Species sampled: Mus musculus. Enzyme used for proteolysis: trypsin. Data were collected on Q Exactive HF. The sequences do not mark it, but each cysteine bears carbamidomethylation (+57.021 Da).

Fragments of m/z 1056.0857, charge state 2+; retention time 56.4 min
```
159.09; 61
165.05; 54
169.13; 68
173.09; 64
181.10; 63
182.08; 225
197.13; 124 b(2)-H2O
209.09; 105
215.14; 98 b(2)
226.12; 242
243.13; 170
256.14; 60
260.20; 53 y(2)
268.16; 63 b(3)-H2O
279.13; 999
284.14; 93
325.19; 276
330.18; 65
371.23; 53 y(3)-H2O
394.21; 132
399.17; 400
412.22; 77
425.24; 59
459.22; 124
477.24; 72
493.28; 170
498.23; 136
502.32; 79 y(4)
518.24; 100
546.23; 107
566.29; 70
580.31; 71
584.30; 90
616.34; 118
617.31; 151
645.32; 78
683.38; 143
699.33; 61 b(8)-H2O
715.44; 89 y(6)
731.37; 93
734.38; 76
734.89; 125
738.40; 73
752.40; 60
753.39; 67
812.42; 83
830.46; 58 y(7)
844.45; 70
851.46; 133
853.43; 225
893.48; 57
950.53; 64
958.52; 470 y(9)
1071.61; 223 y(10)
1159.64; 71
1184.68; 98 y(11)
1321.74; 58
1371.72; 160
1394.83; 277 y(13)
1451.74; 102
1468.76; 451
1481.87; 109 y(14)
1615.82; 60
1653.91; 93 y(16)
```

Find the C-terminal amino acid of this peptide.
K = lysine.

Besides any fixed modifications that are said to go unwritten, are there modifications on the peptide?
No, none to report.

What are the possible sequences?
LTATAGDSPLLIGADNVLELK [99%]
Another precursor seems to contribute: VPWDFPPDTTLLDLQNNK, charge 2, m/z 1057.03; its peaks: b(4) 498.23, y(5) 616.34, y(6) 731.37, y(7) 844.45, y(12) 1371.72, y(13) 1468.76